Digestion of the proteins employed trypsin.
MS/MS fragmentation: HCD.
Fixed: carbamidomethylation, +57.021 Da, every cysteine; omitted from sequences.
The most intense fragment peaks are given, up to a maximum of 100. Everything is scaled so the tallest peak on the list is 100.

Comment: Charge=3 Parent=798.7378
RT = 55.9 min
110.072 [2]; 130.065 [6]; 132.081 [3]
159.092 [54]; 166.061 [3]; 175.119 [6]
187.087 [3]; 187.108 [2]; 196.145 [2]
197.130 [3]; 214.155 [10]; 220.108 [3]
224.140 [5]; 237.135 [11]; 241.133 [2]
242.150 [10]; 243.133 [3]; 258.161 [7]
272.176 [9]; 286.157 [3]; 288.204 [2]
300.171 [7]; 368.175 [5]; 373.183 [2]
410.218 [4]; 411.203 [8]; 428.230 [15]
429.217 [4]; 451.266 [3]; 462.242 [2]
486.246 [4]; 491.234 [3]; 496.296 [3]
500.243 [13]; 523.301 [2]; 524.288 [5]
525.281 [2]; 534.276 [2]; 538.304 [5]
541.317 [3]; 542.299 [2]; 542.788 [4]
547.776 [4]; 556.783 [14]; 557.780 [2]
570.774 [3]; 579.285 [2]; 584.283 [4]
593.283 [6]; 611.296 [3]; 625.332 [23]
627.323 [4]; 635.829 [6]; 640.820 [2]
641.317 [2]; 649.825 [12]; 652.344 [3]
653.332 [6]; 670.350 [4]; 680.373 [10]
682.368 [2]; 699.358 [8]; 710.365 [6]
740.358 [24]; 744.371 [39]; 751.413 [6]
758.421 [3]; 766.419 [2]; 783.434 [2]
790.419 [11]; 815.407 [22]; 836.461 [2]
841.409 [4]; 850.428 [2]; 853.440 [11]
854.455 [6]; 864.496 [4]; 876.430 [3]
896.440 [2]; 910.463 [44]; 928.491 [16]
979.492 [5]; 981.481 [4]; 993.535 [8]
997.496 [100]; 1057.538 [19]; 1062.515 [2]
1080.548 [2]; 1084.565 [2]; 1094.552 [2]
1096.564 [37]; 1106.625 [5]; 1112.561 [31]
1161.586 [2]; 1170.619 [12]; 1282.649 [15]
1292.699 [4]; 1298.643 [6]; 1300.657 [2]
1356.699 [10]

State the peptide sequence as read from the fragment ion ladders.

The precursor at m/z 798.7378, charge 3+, has a neutral mass of 2393.192 Da.

We read the y series from the C-terminus, starting from water plus a proton (19.018):
y1 175.119: +156.101 = R
y2 288.204: +113.085 = L/I
y3 451.266: +163.062 = Y
y4 538.304: +87.038 = S
y5 625.332: +87.028 = S
y6 740.358: +115.026 = D
y7 853.440: +113.082 = L/I
y8 910.463: +57.023 = G
y9 997.496: +87.033 = S
y10 1096.564: +99.068 = V
y11 1282.649: +186.085 = W
Last y -> MH+ (whole peptide): 1111.55 = a gap (residues unknown)

Take a proton (1.007) as the start and read the b series from the N-terminus:
b2 237.135: +236.128 = a gap, perhaps H + V
b3 368.175: +131.040 = M
b5 611.296: +243.121 = a gap, perhaps D + K, or R + S
b6 710.365: +99.069 = V
b7 841.409: +131.044 = M
b? 1112.561: +271.152 = a gap (residues unknown)
b? 1298.643: +186.082 = W

Partial sequence: <gap 236.128>M<gap 243.121>VM<gap 271.152>WVSGLDSSYLR. Any L could be I.

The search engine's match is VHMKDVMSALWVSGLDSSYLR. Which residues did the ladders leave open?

236.128 Da is VH, whose residues add up to 236.127.
243.121 Da is KD, whose residues add up to 243.122.
271.152 Da is SAL, whose residues add up to 271.153.
The peptide's calculated mass is 2393.187 Da.

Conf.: 99%
Labelled peaks:
mz,ion
997.496,y9
159.092,imm. W
910.463,y8
1096.564,y10
1112.561,b10
740.358,y6
625.332,y5
1282.649,y11
556.783,b10(2+)
500.243,b9(2+)
649.825,b11(2+)
853.440,y7
237.135,b2
272.176,LW-CO internal
699.358,b12(2+)
258.161,WV-CO internal
300.171,LW internal
593.283,b5-H2O
1298.643,b11
175.119,y1
710.365,b6
538.304,y4
368.175,b3
979.492,y9-H2O
841.409,b7
547.776,b10-H2O(2+)
286.157,WV internal
491.234,b9-H2O(2+)
451.266,y3
876.430,b16-H2O(2+)
611.296,b5
641.317,b11-NH3(2+)
640.820,b11-H2O(2+)
1094.552,b10-H2O
288.204,y2
682.368,a6
187.108,VS internal
1084.565,a10
110.072,imm. H